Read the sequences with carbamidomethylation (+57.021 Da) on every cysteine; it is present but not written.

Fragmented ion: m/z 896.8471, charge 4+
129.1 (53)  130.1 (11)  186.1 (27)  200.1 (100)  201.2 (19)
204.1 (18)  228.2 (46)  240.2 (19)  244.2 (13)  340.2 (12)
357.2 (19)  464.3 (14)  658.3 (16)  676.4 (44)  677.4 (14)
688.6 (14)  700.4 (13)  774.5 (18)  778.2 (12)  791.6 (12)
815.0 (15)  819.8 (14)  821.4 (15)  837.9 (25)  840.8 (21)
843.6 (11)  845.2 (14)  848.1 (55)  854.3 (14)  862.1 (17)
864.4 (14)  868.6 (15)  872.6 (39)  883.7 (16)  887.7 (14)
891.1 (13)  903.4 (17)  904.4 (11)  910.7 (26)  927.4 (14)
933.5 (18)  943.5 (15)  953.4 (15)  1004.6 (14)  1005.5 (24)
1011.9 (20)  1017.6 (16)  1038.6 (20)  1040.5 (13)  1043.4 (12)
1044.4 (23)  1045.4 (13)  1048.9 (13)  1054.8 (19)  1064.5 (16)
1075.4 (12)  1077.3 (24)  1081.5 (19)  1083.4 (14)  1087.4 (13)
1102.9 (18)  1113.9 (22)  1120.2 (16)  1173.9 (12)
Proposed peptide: NLES(ph)EGKPEDEGSTEDEGKS(ph)DEEEKPDMEGK (0.30) / NLES(ph)EGKPEDEGS(ph)TEDEGKSDEEEKPDMEGK (0.25) / NLES(ph)EGKPEDEGST(ph)EDEGKSDEEEKPDMEGK (0.20) / NLESEGKPEDEGS(ph)TEDEGKS(ph)DEEEKPDMEGK (0.10)
Too few site-determining ions to place the modification firmly.
Protein match: Transcription elongation factor A protein-like 5 (TCEAL5, Q5H9L2) | Position in protein: 17-47 | Protein's organism: Homo sapiens | Neutral mass: 3583.359 Da
Peak annotations (first sequence):
129.1  y(1)-18
186.1  y(2)-18
200.1  a(2)
204.1  y(2)
228.2  b(2)
340.2  b(3)-17
357.2  b(3)
464.3  y(4)
658.3  y(6)-18
676.4  y(6)
677.4  y(6) 13C
872.6  parent-98^4
933.5  y(8)
1064.5  b(9)
1081.5  b(10)-98

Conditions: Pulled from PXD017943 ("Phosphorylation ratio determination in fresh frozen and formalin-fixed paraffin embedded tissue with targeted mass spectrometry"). Species: Homo sapiens. Recorded for this sample: material: formalin-fixed paraffin-embedded brain tissue; clinical group: glioblastoma multiforme. Instrument | Orbitrap Fusion Lumos. Expect fragment mass errors of up to 0.5 m/z.